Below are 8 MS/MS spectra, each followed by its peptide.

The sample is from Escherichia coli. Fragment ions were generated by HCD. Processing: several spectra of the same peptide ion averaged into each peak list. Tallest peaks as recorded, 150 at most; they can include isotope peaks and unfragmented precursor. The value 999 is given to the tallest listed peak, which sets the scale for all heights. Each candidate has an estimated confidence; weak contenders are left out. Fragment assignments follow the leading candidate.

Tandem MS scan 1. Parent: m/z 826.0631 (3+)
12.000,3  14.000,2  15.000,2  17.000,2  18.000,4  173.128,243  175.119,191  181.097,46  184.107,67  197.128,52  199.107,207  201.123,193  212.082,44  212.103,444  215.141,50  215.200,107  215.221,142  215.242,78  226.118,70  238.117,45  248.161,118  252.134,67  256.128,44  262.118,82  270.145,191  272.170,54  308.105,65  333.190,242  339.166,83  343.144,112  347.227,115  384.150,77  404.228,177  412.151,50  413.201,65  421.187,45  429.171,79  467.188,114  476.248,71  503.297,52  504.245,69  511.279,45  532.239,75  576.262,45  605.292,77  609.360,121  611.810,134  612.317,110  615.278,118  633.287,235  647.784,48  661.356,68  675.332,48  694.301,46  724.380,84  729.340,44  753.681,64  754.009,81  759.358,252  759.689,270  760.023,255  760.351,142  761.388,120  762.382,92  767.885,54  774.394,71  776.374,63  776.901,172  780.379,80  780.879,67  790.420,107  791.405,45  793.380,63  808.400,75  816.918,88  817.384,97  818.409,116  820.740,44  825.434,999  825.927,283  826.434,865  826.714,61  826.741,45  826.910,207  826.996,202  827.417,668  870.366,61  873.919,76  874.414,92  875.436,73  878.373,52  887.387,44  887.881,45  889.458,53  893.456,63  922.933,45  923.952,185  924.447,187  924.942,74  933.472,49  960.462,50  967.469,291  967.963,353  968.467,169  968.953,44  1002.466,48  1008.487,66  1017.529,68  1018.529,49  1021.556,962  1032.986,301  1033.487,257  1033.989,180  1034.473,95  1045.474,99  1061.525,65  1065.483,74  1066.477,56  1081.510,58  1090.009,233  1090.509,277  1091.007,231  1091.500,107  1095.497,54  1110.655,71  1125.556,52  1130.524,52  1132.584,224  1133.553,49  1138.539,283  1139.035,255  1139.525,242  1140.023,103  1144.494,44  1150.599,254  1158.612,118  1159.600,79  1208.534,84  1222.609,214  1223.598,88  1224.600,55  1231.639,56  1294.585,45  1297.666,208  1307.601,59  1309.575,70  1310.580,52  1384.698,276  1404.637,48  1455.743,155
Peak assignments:
y16^2+i 967.963
y17^2 1032.986
y16^2 967.469
y19^2 1138.539
y18^2+i 1090.509
y19^3+i 759.689
y17^2+i 1033.487
y19^3+2i 760.023
y19^2+i 1139.035
y19^3 759.358
a2 173.128
y2 333.190
y19^2+2i 1139.525
y18^2 1090.009
y18^2+2i 1091.007
b2 201.123
y15^2+i 924.447
y15^2 923.952
y17^2+2i 1033.989
y3 404.228
y16^2+2i 968.467
y19^3+3i 760.351
PNM internal 343.144
y18^2+3i 1091.500
y7 790.420
y19^2+3i 1140.023
y13^2 780.379
y15^2+2i 924.942
y6 661.356
y13^2+i 780.879
y18-NH3^2 1081.510
y8 889.458
y4 503.297
y16^2+3i 968.953
Candidate: VTPNMSTWRPC(cam)DQ(me)VESAVAWK
Probability: 99%
Calculated monoisotopic mass: 2475.1675 Da
Cleavages seen: 12 of 20

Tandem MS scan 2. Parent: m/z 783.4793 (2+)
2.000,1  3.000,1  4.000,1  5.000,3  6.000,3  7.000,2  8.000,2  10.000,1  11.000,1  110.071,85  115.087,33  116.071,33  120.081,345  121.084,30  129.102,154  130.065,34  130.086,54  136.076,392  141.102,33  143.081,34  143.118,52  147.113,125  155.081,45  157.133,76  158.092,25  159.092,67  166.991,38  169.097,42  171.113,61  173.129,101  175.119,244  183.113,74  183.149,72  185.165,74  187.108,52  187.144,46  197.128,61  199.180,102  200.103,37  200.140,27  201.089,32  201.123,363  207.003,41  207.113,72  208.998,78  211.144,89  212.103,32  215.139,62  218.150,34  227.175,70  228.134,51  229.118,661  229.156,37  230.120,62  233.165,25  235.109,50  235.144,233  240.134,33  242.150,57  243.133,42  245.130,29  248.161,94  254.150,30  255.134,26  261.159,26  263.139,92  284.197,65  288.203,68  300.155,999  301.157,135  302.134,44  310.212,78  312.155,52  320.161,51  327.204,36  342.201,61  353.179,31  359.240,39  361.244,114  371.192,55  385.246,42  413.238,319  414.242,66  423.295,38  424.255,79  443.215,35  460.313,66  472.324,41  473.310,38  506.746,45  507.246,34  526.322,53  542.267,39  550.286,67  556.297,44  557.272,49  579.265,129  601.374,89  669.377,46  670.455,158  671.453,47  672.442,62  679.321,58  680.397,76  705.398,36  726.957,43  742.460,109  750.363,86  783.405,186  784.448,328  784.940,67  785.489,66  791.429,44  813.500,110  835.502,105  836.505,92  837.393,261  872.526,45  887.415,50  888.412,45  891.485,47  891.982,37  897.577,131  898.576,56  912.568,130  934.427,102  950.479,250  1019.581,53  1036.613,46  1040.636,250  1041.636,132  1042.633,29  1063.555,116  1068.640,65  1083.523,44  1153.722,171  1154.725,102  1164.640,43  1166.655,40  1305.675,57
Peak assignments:
b3 300.155
b2 229.118
a2 201.123
b4 413.238
y9 1040.636
y10 1153.722
y6 670.455
y1-H2O 129.102
b3+i 301.157
y9+i 1041.636
y8 897.577
y1 147.113
y3 361.244
y10+i 1154.725
y2 248.161
NPLV internal 424.255
PLV internal 310.212
y4 460.313
b4+i 414.242
b2+i 230.120
y8+i 898.576
E(me)IN internal 371.192
y1-NH3 130.086
b5 526.322
y6+i 671.453
b6 669.377
a4 385.246
PLVI internal 423.295
E(me)IN-H2O internal 353.179
y9+2i 1042.633
Candidate: DLALIE(me)INPLVITK
Probability: 99%
Calculated monoisotopic mass: 1564.9440 Da
Cleavages seen: 10 of 13

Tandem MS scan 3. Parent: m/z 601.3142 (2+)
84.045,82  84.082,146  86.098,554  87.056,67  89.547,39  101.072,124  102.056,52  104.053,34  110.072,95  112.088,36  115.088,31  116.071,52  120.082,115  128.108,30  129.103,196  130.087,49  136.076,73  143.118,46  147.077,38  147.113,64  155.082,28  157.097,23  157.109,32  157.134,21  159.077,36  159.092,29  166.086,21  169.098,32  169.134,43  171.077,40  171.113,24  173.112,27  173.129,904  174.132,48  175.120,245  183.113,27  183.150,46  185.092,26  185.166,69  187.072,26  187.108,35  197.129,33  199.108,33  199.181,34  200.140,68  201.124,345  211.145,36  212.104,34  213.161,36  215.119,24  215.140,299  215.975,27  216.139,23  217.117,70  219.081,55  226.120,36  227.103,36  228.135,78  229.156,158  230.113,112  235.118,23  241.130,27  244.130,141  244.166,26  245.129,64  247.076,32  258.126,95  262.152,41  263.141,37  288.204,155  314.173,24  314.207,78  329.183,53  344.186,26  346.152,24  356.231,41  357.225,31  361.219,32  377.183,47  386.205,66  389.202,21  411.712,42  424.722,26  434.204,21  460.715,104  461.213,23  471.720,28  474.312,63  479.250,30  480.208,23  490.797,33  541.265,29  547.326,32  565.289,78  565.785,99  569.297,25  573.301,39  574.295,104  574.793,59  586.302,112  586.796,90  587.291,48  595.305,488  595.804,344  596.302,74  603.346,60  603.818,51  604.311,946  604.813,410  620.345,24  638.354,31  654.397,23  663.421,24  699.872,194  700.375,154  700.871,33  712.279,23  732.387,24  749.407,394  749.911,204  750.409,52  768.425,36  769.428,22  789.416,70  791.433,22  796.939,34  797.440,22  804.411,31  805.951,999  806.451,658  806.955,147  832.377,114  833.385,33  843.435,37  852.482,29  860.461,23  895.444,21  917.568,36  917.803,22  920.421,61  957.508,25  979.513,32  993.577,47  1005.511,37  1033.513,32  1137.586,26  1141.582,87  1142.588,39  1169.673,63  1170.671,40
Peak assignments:
imm L/I 86.098
y1 175.120
imm F 120.082
imm E-H2O 84.045
y7 789.416
y7-H2O^2 386.205
b2 245.129
y4 474.312
y5 603.346
imm E 102.056
y2 262.152
y8-NH3 843.435
imm R-NH3 112.088
y3 361.219
y1-H2O 157.109
y9^2 479.250
y3-NH3 344.186
y9 957.508
y6 732.387
y8 860.461
Candidate: PFPAGEELVSR
Probability: 90%
Calculated monoisotopic mass: 1200.6139 Da
Cleavages seen: 9 of 10

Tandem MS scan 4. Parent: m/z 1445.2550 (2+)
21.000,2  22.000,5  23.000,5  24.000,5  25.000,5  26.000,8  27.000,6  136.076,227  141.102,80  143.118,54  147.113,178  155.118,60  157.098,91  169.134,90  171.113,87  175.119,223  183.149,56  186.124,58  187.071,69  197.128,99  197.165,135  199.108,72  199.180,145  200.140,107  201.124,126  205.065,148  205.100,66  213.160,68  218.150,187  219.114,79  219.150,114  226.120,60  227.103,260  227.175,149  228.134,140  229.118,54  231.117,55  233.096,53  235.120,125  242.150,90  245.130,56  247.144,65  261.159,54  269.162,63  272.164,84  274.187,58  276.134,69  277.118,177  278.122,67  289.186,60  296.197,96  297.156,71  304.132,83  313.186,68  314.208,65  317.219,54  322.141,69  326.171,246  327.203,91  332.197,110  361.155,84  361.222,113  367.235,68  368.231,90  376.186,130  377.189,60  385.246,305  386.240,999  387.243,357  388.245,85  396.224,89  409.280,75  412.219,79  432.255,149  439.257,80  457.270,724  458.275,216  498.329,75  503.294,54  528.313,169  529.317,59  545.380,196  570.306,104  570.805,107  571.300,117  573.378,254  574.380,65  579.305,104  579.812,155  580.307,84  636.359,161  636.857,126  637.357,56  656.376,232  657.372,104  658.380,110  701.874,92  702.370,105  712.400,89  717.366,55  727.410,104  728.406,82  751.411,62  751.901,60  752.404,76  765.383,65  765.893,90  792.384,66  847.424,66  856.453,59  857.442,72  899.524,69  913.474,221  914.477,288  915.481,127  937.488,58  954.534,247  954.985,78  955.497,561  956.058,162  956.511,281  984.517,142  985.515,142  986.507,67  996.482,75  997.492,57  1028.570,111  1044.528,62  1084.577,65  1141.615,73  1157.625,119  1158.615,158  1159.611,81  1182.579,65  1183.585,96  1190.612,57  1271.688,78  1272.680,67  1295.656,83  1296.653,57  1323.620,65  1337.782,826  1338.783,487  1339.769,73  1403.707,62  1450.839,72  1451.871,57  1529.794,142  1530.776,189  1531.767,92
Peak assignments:
y4 386.240
y5 457.270
y4+i 387.243
y19-H2O^2 914.477
y8 656.376
y11 913.474
y5+i 458.275
y2 218.150
y1 147.113
y6 528.313
b12+i 1158.615
y12+i 985.515
y12 984.517
VAG internal 228.134
FEV internal 376.186
y2-NH3 201.124
b12 1157.625
y2-H2O 200.140
y9 727.410
y8+i 657.372
SLI-H2O internal 296.197
y4-H2O 368.231
b7 712.400
y4+2i 388.245
y3-NH3 272.164
y9+i 728.406
b12+2i 1159.611
b3 313.186
y12+2i 986.507
SLI internal 314.208
b11 1044.528
FEV internal+i 377.189
y3 289.186
y10 856.453
y6+i 529.317
a2 186.124
Candidate: VNVGDKVSTGSLIM(ox)IFEVAGEAGAAAPAAK
Probability: 90%
Calculated monoisotopic mass: 2888.4954 Da
Cleavages seen: 15 of 29

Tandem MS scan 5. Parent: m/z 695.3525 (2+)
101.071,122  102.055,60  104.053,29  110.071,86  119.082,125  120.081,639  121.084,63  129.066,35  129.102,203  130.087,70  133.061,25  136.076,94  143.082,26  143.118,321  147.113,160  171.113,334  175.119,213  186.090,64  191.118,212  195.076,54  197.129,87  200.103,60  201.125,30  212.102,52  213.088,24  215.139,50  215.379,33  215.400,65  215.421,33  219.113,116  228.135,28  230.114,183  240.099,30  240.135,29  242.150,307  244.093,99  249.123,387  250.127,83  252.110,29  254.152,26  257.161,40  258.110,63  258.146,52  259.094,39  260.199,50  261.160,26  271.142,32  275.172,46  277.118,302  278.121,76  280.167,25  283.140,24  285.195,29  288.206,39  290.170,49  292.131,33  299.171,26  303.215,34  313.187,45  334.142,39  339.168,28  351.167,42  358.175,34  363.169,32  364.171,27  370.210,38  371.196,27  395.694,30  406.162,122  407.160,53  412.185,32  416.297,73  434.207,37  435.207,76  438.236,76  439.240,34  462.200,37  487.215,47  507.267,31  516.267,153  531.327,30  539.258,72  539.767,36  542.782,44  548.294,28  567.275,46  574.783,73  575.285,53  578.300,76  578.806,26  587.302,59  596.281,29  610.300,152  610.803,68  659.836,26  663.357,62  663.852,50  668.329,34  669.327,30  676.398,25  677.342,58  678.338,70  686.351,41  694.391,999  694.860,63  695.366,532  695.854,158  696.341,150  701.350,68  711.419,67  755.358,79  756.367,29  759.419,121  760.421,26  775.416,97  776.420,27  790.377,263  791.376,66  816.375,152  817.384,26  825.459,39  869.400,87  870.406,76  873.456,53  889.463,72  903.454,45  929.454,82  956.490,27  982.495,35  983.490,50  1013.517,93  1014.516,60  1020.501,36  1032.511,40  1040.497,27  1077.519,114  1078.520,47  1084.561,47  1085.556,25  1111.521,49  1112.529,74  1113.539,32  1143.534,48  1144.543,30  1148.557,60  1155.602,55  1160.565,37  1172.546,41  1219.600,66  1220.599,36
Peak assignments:
b2 171.113
a2 143.118
b3 242.150
y1 175.119
y11^2 610.300
y6 759.419
y9 1077.519
y10^2 574.783
y3 416.297
y7 889.463
y9^2 539.258
y11^2+i 610.803
y11 1219.600
y10 1148.557
AAG internal 200.103
y10^2+i 575.285
y9+i 1078.520
b4 313.187
precursor-H2O^2 686.351
b5 370.210
y9^2+i 539.767
y11+i 1220.599
y8 1020.501
y2 303.215
y4 531.327
imm M 104.053
a4 285.195
y12^2 659.836
y6+i 760.421
VAAG internal 299.171
Candidate: AVAAGMN(ox)PMDLKR
Probability: 99%
Calculated monoisotopic mass: 1388.6904 Da
Cleavages seen: 11 of 12

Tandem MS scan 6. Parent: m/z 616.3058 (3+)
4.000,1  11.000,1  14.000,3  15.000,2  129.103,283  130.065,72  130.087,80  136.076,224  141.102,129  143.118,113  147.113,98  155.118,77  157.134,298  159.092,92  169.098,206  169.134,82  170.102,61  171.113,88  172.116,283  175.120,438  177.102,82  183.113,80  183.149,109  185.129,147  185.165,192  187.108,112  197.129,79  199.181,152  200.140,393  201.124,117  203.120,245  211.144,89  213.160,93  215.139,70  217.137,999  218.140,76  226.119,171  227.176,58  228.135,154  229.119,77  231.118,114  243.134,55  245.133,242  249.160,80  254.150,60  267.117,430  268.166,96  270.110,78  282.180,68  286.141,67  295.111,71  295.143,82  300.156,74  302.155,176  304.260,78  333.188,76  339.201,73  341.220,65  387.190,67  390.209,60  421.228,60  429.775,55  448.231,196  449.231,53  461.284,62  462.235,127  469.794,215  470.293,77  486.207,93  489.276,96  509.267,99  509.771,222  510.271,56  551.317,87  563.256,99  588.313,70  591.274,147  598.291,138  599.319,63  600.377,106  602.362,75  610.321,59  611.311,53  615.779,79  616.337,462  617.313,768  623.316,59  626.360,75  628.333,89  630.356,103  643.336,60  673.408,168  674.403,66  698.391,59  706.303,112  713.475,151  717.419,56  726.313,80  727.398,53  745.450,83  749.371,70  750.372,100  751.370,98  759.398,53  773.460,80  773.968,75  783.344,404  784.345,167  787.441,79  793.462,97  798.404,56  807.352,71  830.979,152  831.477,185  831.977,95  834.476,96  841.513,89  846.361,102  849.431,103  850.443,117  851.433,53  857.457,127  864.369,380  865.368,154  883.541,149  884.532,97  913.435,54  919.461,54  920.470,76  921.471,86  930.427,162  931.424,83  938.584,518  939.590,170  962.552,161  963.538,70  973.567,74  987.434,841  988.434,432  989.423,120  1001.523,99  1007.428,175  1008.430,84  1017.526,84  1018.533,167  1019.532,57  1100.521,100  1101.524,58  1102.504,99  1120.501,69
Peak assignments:
y1 175.120
a2 200.140
y8 864.369
y9 1007.428
b2 228.135
y8+i 865.368
y5 591.274
y4 462.235
y9-H2O 989.423
y6 706.303
y8-H2O 846.361
y10-H2O 1102.504
b6 628.333
y9+i 1008.430
y3 333.188
y7 807.352
y10 1120.501
b3 341.220
b7 727.398
b6-NH3 611.311
Candidate: NLLDTAVLE(me)GTDEESAR
Probability: 99%
Calculated monoisotopic mass: 1845.8956 Da
Cleavages seen: 12 of 16

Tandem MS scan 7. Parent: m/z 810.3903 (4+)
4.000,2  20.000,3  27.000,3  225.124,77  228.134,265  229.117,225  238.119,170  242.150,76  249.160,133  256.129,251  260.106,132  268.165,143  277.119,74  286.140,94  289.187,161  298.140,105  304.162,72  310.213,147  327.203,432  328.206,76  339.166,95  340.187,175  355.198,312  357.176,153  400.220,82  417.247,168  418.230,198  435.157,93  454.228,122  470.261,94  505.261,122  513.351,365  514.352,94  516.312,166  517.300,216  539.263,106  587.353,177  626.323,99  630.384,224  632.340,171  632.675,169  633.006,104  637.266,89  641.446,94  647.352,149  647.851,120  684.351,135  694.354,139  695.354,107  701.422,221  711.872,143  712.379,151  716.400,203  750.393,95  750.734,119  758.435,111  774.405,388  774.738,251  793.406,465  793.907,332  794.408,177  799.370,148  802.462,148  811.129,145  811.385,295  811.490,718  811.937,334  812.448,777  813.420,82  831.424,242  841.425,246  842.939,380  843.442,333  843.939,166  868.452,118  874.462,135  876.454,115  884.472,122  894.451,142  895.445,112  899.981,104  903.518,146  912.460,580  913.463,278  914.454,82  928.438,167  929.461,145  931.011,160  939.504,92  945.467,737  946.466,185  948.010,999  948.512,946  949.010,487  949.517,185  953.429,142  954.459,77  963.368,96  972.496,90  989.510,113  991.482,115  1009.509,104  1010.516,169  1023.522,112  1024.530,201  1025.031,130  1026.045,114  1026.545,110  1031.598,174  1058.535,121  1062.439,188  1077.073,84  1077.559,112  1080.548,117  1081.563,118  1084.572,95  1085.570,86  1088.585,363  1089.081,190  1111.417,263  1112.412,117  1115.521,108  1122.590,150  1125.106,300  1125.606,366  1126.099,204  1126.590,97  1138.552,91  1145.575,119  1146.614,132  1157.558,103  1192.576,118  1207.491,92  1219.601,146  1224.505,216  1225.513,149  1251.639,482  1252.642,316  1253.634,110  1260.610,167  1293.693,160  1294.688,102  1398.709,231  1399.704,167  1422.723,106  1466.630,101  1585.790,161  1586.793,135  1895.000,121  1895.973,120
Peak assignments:
y8 945.467
y7 831.424
y6 716.400
y8+i 946.466
y5 587.353
y3 417.247
y11 1260.610
y8-NH3 928.438
y4 516.312
y10 1145.575
b21-H2O^2 1138.552
y3-NH3 400.220
y7-H2O 813.420
y2 304.162
Candidate: GFKEAEAKELAGWMCDVLDSINDEAVIER
Probability: 90%
Calculated monoisotopic mass: 3237.5322 Da
Cleavages seen: 9 of 28

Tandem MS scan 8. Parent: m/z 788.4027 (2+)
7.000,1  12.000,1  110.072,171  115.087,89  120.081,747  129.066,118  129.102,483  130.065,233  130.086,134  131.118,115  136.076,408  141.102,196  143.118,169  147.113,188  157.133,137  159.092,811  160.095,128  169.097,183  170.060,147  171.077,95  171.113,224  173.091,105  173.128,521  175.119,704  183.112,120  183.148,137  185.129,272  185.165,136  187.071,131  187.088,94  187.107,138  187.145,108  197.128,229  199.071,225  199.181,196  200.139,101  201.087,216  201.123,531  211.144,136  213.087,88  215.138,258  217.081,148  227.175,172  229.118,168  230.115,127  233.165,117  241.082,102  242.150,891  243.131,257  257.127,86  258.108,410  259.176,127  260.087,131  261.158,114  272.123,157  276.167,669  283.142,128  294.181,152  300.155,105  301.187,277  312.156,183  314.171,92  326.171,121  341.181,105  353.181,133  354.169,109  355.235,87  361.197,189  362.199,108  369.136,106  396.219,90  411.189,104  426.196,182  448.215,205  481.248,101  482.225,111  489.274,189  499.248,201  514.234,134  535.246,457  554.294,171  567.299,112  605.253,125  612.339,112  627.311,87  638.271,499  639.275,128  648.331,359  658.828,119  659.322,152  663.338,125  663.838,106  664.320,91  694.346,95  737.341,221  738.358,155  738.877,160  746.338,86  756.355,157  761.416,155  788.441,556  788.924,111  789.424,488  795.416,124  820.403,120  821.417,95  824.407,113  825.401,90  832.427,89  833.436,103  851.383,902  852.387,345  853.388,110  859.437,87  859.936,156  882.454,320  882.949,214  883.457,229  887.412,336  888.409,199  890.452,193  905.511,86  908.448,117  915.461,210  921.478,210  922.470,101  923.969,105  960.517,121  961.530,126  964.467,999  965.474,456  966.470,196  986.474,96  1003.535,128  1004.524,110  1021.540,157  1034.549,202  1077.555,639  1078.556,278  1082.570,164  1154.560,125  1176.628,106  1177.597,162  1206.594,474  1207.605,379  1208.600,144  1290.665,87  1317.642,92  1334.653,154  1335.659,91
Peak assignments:
y8 964.467
y7 851.383
b3 242.150
y1 175.119
y9 1077.555
y5 638.271
y10 1206.594
y8+i 965.474
y10+i 1207.605
y7+i 852.387
y9+i 1078.556
y6 737.341
b5 499.248
y8+2i 966.470
y4 489.274
y7^2 426.196
y11 1334.653
y11-NH3^2 659.322
y10+2i 1208.600
b4-NH3 353.181
y5+i 639.275
y11-H2O^2 658.828
b2 129.066
b6 612.339
b5-NH3 482.225
y7+2i 853.388
y11-NH3 1317.642
y11+i 1335.659
Candidate: GALQEILNVC(mmts)SQVR
Probability: 99%
Calculated monoisotopic mass: 1574.7909 Da
Cleavages seen: 10 of 13